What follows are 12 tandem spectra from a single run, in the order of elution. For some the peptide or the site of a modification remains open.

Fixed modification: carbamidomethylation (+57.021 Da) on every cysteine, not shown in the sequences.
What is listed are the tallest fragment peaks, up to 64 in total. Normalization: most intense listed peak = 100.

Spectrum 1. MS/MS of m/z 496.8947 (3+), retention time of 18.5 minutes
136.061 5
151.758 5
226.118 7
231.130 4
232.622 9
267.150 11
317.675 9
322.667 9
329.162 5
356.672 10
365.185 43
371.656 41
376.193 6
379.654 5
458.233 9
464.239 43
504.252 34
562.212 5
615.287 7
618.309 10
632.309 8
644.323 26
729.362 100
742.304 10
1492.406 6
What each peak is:
mz,ion
376.193,y3
504.252,y4
632.309,y5
729.362,y6
365.185,y6 2+
464.239,y8 2+
562.212,b4
615.287,y5-NH3
356.672,y6-NH3 2+
232.622,b4-H3PO4 2+
742.304,b6-H2O
371.656,b6-H2O 2+
226.118,internal-PQ
Sequences that fit:
#1 TRHS(+79.97)PTPQQSNR (confidence 70%)
#2 T(+79.97)RHSPTPQQSNR (confidence 20%)
Too few site-determining ions to place the modification firmly.
Precursor neutral mass: 1487.662 Da

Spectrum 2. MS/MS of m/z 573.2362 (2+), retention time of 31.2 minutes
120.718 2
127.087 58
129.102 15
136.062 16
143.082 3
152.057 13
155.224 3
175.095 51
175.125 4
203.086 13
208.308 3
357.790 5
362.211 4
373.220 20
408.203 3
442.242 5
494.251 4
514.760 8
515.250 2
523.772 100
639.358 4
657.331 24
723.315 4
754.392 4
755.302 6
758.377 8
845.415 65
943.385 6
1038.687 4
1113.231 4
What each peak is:
mz,ion
373.220,y3
755.302,y6
943.385,y8
203.086,b2
442.242,y4-H3PO4
657.331,y6-H3PO4
758.377,y7-H3PO4
845.415,y8-H3PO4
Sequences that fit:
#1 AMSTSQS(+79.97)PTR (confidence 95%)
Monoisotopic mass: 1144.4584 Da
Share of listed intensity explained: 32%
Precursor neutral mass: 1144.458 Da

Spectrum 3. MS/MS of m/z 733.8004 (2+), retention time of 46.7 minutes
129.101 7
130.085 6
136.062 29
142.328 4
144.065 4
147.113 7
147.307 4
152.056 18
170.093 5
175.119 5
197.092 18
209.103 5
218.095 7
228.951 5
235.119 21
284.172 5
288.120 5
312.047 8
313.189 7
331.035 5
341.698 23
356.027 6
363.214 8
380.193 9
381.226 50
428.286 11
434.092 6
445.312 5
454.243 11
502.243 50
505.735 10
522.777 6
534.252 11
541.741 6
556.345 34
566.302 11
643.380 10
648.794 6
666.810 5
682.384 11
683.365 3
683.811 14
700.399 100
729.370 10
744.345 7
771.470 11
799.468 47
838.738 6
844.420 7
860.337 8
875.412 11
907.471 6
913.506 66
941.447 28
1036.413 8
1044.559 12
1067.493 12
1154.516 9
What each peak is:
mz,ion
147.113,y1
284.172,y2
381.226,y3
566.302,y5
729.370,y6
941.447,y8
144.065,b1
129.101,y1-H2O
130.085,y1-NH3
363.214,y3-H2O
505.735,y9-H3PO4 2+
1067.493,y10-H3PO4
534.252,y10-H3PO4 2+
1154.516,y11-H3PO4
197.092,b2-H2O
860.337,b9-H3PO4
Sequences that fit:
#1 (+42.01)-TASGS(+79.97)PDYGQPHK (confidence 99%)
Monoisotopic mass: 1465.5875 Da
Share of listed intensity explained: 25%
Precursor neutral mass: 1465.586 Da

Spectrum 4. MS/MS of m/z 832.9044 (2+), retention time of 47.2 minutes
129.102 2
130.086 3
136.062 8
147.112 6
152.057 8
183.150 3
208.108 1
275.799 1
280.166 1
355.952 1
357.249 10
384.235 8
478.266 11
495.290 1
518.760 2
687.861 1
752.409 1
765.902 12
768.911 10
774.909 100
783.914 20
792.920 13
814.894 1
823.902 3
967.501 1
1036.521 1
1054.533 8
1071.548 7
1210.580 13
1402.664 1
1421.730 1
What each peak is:
mz,ion
147.112,y1
357.249,y3
384.235,b3
752.409,b7
967.501,b10
1054.533,b11
129.102,y1-H2O
130.086,y1-NH3
1036.521,b11-H2O
518.760,b11-H2O 2+
1210.580,b13-H3PO4
783.914,prec-H3PO4 2+
823.902,prec-H2O 2+
Sequences that fit:
#1 RINPPSSGGTSSS(+79.97)PIK (confidence 75%)
#2 RINPPSSGGTSS(+79.97)SPIK (confidence 10%)
#3 another sequence or form (confidence 15%)
Too few site-determining ions to place the modification firmly.
Precursor neutral mass: 1663.794 Da

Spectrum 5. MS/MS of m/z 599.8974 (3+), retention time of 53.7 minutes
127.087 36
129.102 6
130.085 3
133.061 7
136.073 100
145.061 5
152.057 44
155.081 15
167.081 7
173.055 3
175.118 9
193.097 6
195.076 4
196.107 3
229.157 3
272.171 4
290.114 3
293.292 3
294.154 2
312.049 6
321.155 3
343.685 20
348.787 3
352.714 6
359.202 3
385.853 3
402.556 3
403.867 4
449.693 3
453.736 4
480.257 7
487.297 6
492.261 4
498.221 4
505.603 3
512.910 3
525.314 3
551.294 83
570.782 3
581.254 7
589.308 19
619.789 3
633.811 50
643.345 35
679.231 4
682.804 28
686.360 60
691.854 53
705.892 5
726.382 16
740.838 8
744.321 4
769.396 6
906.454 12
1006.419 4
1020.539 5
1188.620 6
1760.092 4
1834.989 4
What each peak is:
mz,ion
175.118,y1
272.171,y2
589.308,y5
686.360,y6
343.685,y6 2+
173.055,b2
769.396,y7-H3PO4
906.454,y8-H3PO4
453.736,y8-H3PO4 2+
570.782,y10-H3PO4 2+
145.061,a2
136.073,Imm-Y
Sequences that fit:
#1 DGYGS(+79.97)PHHT(+79.97)PPYGPR (confidence 99%)
Monoisotopic mass: 1796.6709 Da
Share of listed intensity explained: 32%
Precursor neutral mass: 1796.670 Da

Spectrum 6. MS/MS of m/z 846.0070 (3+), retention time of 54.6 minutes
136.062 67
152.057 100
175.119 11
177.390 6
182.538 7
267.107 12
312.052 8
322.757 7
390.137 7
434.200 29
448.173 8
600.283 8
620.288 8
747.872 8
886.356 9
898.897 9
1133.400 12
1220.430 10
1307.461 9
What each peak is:
mz,ion
175.119,y1
434.200,y4
886.356,y8
1133.400,y10
1220.430,y11
1307.461,y12
267.107,b2
620.288,b6-H3PO4
Sequences that fit:
#1 HEAGRS(+79.97)PVDSLSSCSSSYDGSDR (confidence 75%)
#2 HEAGRSPVDS(+79.97)LSSCSSSYDGSDR (confidence 10%)
#3 another sequence or form (confidence 15%)
Too few site-determining ions to place the modification firmly.
Precursor neutral mass: 2534.999 Da

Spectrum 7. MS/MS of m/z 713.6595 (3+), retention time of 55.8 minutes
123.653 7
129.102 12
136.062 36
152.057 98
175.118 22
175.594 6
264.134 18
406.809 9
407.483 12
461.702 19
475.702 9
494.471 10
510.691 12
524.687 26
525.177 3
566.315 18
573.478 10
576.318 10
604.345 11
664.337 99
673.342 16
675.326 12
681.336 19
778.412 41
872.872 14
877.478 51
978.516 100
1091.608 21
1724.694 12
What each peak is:
mz,ion
175.118,y1
604.345,y5
778.412,y7
877.478,y8
978.516,y9
1091.608,y10
524.687,b8 2+
475.702,b8-H3PO4 2+
Sequences that fit:
#1 NDCRS(+79.97)PTHLTVSSTNTLR (confidence 80%)
#2 NDCRSPT(+79.97)HLTVSSTNTLR (confidence 10%)
Too few site-determining ions to place the modification firmly.
Precursor neutral mass: 2137.957 Da

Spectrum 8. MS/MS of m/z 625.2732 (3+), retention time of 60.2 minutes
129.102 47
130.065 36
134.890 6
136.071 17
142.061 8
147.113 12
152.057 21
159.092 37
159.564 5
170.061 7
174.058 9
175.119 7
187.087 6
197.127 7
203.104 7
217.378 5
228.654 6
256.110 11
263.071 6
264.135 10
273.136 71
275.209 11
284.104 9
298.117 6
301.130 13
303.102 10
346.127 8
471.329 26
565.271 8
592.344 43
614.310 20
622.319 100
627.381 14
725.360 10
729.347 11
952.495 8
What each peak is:
mz,ion
147.113,y1
275.209,y2
471.329,y4
725.360,y6
952.495,y9
301.130,b2
129.102,y1-H2O
627.381,y6-H3PO4
284.104,b2-NH3
273.136,a2
346.127,internal-TED
159.092,Imm-W
Sequences that fit:
#1 NWTEDM(+15.99)EGGISS(+79.97)PVKK (confidence 75%)
#2 NWTEDM(+15.99)EGGIS(+79.97)SPVKK (confidence 15%)
Too few site-determining ions to place the modification firmly.
Precursor neutral mass: 1872.798 Da

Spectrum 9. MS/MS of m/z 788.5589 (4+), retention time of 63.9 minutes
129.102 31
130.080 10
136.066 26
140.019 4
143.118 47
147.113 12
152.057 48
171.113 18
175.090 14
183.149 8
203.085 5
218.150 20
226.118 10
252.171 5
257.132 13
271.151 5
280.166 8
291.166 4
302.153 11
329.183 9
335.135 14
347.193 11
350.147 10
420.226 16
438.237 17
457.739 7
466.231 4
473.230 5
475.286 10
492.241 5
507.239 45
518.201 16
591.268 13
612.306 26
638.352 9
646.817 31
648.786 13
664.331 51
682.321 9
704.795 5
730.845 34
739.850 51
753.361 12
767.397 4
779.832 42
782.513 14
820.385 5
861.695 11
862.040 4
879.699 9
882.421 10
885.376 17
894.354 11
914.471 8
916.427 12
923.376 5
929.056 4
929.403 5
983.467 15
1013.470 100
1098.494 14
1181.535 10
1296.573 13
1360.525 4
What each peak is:
mz,ion
147.113,y1
218.150,y2
347.193,y3
475.286,y4
638.352,y5
767.397,y6
882.421,y7
983.467,y8
492.241,y8 2+
1098.494,y9
171.113,b2
302.153,b3
129.102,y1-H2O
329.183,y3-H2O
1181.535,y10-H3PO4
591.268,y10-H3PO4 2+
648.786,y11-H3PO4 2+
143.118,a2
271.151,internal-GGR
Sequences that fit:
#1 GLMAGGRPEGQYS(+79.97)EDEDT(+79.97)DTDEYKEAK (confidence 65%)
#2 GLMAGGRPEGQY(+79.97)SEDEDT(+79.97)DTDEYKEAK (confidence 30%)
Too few site-determining ions to place the modification firmly.
Precursor neutral mass: 3150.206 Da

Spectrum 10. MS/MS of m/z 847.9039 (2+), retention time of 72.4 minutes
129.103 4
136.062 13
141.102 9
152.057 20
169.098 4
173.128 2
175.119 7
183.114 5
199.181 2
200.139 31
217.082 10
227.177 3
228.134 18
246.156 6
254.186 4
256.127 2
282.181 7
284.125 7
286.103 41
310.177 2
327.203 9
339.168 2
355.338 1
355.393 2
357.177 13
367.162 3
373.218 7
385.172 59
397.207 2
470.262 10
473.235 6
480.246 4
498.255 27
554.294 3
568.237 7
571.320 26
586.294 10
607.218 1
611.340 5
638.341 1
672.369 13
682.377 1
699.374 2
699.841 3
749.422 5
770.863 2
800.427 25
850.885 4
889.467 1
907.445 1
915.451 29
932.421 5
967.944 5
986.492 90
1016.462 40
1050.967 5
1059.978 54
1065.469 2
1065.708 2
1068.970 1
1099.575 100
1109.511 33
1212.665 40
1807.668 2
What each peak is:
mz,ion
175.119,y1
373.218,y3
571.320,y5
672.369,y6
800.427,y7
915.451,y8
986.492,y9
1099.575,y10
1212.665,y11
217.082,b2
554.294,y5-NH3
286.103,b3-H3PO4
385.172,b4-H3PO4
498.255,b5-H3PO4
611.340,b6-H3PO4
682.377,b7-H3PO4
199.181,internal-II-CO
227.177,internal-II
397.207,internal-TPTP
Sequences that fit:
#1 TDS(+79.97)VIIADQTPTPTR (confidence 95%)
Monoisotopic mass: 1693.7924 Da
Share of listed intensity explained: 57%
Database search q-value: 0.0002
Precursor neutral mass: 1693.793 Da

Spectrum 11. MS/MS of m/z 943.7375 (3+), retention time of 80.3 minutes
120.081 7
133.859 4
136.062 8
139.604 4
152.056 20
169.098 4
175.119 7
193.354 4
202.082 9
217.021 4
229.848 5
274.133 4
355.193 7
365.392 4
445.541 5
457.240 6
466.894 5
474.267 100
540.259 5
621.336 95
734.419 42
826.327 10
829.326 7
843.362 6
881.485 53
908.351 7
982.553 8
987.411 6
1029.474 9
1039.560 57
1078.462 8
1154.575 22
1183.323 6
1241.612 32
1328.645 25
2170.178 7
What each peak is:
mz,ion
175.119,y1
474.267,y4
621.336,y5
734.419,y6
881.485,y7
982.553,y8
1039.560,y9
1154.575,y10
1241.612,y11
1328.645,y12
457.240,y4-NH3
540.259,b5-H3PO4
843.362,b8-H3PO4
987.411,b10-H3PO4
202.082,internal-NS
120.081,Imm-F
Sequences that fit:
#1 QGS(+79.97)RESTDGSTNSNSSDGTFIFPTTR (confidence 35%)
#2 QGSRES(+79.97)TDGSTNSNSSDGTFIFPTTR (confidence 25%)
#3 QGSRESTDGS(+79.97)TNSNSSDGTFIFPTTR (confidence 15%)
#4 QGSREST(+79.97)DGSTNSNSSDGTFIFPTTR (confidence 10%)
Too few site-determining ions to place the modification firmly.
Precursor neutral mass: 2828.191 Da

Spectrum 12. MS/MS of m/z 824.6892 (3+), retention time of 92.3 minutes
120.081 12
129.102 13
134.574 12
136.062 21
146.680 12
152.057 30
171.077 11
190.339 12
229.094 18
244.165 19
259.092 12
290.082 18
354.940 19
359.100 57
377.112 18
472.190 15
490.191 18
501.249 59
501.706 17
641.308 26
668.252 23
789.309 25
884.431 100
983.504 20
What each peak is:
mz,ion
244.165,y2
501.249,y4
668.252,y5
290.082,b2
377.112,b3
490.191,b4
129.102,y1-H2O
641.308,y6-H3PO4
884.431,y9-H3PO4
983.504,y10-H3PO4
359.100,b3-H2O
472.190,b4-H2O
259.092,internal-EE
Sequences that fit:
#1 CESIPACTTEELVSGVAS(+79.97)PCPK (confidence 90%)
Monoisotopic mass: 2471.0420 Da
Share of listed intensity explained: 68%
Precursor neutral mass: 2471.046 Da

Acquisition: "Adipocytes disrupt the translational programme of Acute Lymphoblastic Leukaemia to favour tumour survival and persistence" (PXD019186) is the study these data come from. Sample from Homo sapiens. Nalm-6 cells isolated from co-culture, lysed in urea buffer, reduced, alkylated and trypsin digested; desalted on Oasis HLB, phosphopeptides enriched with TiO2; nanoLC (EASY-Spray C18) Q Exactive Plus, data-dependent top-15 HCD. Experimental condition: strain: Nalm-6; material: leukaemia cells isolated from co-culture; health: acute lymphoblastic leukaemia; medium: RPMI 1640 with 10% FBS; extract: phosphopeptides (TiO2 enrichment). Proteins were digested with trypsin.